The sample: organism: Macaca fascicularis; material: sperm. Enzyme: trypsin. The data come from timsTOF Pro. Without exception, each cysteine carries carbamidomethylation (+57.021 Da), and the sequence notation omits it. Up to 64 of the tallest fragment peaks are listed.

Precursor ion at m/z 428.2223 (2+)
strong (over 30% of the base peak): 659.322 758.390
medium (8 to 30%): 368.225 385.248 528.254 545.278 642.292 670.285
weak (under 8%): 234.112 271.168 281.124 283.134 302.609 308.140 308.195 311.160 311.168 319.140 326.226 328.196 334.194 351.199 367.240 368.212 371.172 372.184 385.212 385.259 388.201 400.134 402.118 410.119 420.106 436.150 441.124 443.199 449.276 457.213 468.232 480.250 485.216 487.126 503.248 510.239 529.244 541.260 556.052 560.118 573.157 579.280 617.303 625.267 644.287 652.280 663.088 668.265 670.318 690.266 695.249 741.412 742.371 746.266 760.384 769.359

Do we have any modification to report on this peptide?
No modifications to list.

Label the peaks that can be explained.
385.248: y3 +PIR | 545.278: y4 +C | 659.322: y5 +N | 758.390: y6 +V | 311.168: b3 +PVN | 367.240: y3-H2O | 368.225: y3-NH3 | 528.254: y4-NH3 | 642.292: y5-NH3 | 371.172: internal CPI | 485.216: internal NCPI

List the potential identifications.
PVNCPIR (almost certain)